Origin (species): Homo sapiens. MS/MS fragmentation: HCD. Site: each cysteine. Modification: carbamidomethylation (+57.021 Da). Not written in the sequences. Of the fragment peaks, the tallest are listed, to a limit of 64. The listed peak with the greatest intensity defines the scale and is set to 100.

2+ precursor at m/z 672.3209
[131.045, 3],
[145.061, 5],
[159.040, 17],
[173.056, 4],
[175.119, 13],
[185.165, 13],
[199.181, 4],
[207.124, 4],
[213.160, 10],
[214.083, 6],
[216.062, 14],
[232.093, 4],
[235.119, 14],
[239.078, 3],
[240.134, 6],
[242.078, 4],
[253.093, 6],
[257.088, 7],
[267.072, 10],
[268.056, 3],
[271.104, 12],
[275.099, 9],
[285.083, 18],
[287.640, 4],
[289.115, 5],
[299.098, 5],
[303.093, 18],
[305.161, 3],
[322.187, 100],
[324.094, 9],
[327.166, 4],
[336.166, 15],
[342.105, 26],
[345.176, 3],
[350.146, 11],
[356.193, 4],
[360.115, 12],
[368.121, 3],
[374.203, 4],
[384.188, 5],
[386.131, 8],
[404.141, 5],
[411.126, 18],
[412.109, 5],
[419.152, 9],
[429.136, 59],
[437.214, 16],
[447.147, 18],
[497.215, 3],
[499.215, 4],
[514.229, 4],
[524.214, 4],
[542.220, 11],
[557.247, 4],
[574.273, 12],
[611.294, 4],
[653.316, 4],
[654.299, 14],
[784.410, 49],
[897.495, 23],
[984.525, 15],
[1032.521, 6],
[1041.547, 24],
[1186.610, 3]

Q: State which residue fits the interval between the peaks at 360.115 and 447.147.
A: The separation is 87.032, consistent with serine (S) at residue mass 87.032.

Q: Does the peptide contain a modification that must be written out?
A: Yes. Modification entry: carbamylation on the N-terminus.

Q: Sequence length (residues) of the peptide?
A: Residue count: 12.

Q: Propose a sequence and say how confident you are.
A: (+43.01)-DGSGSIIPHDFR 99%

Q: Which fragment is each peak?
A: 131.045 -> a1 | 145.061 -> internal GS | 159.040 -> b1 | 175.119 -> y1 | 207.124 -> internal PH-CO | 214.083 -> internal SGS-H2O | 216.062 -> b2 | 232.093 -> internal SGS | 235.119 -> internal PH | 253.093 -> internal HD | 275.099 -> a3 | 285.083 -> b3-H2O | 289.115 -> internal GSGS | 303.093 -> b3 | 305.161 -> y2-NH3 | 322.187 -> y2 | 342.105 -> b4-H2O | 345.176 -> internal SGSI | 350.146 -> internal PHD | 360.115 -> b4 | 419.152 -> a5 | 429.136 -> b5-H2O | 437.214 -> y3 | 447.147 -> b5 | 497.215 -> internal PHDF | 542.220 -> b6-H2O | 557.247 -> y4-NH3 | 574.273 -> y4 | 653.316 -> y5-H2O | 654.299 -> y5-NH3 | 784.410 -> y6 | 897.495 -> y7 | 984.525 -> y8 | 1041.547 -> y9